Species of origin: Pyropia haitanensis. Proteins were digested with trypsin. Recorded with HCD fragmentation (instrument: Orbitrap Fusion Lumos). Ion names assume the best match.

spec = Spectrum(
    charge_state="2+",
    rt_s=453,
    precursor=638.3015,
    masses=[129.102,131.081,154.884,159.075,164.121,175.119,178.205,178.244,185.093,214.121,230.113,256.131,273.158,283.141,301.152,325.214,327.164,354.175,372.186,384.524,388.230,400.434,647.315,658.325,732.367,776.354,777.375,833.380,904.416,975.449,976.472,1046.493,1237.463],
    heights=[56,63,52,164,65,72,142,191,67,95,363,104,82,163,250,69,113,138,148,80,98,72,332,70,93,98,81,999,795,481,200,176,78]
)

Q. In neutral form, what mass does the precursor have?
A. 1274.588 Da [(m/z − 1.00728) × 2].

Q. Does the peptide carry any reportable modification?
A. The answer is no.

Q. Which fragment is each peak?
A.
mz,ion
175.119,y1 +R
388.230,y4 +AAA
647.315,y7 +GSD
776.354,y8 +E
833.380,y9 +G
904.416,y10 +A
975.449,y11 +A
1046.493,y12 +A
159.075,b2 +SA
230.113,b3 +A
301.152,b4 +A
372.186,b5 +A
283.141,b4-H2O
354.175,b5-H2O
131.081,a2
273.158,a4
214.121,int(AAA)

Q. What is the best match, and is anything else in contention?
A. SAAAAAGEGSDAAAR
Estimated confidence: almost certain